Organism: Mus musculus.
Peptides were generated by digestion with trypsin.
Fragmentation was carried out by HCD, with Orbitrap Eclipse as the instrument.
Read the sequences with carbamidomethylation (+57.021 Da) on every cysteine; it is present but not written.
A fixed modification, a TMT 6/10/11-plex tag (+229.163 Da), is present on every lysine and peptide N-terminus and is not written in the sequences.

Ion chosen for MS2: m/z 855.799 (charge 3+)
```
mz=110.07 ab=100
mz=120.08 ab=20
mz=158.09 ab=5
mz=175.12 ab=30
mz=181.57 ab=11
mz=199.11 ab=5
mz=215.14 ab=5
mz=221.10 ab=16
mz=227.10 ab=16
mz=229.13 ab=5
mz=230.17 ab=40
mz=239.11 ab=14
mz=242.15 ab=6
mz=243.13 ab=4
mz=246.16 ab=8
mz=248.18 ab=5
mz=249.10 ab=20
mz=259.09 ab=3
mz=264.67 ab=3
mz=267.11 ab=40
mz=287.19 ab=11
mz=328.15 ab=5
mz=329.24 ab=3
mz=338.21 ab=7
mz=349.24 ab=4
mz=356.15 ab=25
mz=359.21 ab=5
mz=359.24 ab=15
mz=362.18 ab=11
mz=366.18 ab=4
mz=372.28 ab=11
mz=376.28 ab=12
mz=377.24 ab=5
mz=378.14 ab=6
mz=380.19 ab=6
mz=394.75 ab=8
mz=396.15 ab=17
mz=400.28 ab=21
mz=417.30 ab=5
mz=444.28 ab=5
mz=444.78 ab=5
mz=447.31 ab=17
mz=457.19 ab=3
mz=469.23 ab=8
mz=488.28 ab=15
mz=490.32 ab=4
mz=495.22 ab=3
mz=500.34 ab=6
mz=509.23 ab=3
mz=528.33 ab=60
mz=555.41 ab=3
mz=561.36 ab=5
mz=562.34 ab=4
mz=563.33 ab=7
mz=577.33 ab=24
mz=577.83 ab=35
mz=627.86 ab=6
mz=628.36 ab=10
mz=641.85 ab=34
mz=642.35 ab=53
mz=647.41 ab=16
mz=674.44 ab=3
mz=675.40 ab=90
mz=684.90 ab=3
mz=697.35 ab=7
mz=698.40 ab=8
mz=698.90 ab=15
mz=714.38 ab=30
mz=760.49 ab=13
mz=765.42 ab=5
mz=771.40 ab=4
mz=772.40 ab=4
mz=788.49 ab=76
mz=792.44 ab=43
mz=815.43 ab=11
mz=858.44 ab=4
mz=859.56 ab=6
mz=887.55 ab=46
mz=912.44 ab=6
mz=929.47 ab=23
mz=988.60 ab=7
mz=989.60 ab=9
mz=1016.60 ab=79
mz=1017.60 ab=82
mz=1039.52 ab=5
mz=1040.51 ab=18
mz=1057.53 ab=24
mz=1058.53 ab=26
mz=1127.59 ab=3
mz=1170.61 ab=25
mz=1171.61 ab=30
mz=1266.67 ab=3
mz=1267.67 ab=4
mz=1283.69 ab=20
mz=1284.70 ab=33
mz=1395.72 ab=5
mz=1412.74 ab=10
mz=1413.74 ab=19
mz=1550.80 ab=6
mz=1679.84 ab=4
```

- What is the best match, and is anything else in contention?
  GIQFLVEHELLQNTPEEIAR
Match confidence: firm, 99%

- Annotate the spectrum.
  y1 175.12
y2 246.16
y3 359.24
y4 488.28
y6 714.38
y7 815.43
y8 929.47
y9 1057.53
y10 1170.61
y11 1283.69
y11++ 642.35
y12 1412.74
b1 287.19
b2 400.28
b3 528.33
b4 675.40
b5 788.49
b6 887.55
b7 1016.60
b8++ 577.33
b9++ 641.85
b10++ 698.40
y1-NH3 158.09
y2-NH3 229.13
y6-NH3 697.35
y8-NH3 912.44
y9-H2O 1039.52
y9-NH3 1040.51
y11-NH3 1266.67
a2 372.28
a3 500.34
a4 647.41
a5 760.49
a6 859.56
a7 988.60
int(TP) 199.11
int(EL-CO) 215.14
int(PE) 227.10
int(EH-CO) 239.11
int(IQ) 242.15
int(EL) 243.13
int(EH-H2O) 249.10
int(EE) 259.09
int(EH) 267.11
int(TPE) 328.15
int(PEE) 356.15
int(HEL-H2O) 362.18
int(VEH) 366.18
int(EHE-H2O) 378.14
int(HEL) 380.19
int(EHE) 396.15
int(TPEE) 457.19
int(PEEI) 469.23
int(VEHE) 495.22
int(EHEL) 509.23
imm H 110.07
imm F 120.08
intact tag 230.17
a7 iso1 989.60
b7 iso1 1017.60
y9 iso1 1058.53
y10 iso1 1171.61
y11-NH3 iso1 1267.67

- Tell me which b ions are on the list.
  b1, b2, b3, b4, b5, b6, b7, b8, b9 and b10.

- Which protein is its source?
  Cytohesin-2 (Cyth2, P63034), residues 79 to 98.

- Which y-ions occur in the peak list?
  y1, y2, y3, y4, y6, y7, y8, y9, y10, y11 and y12.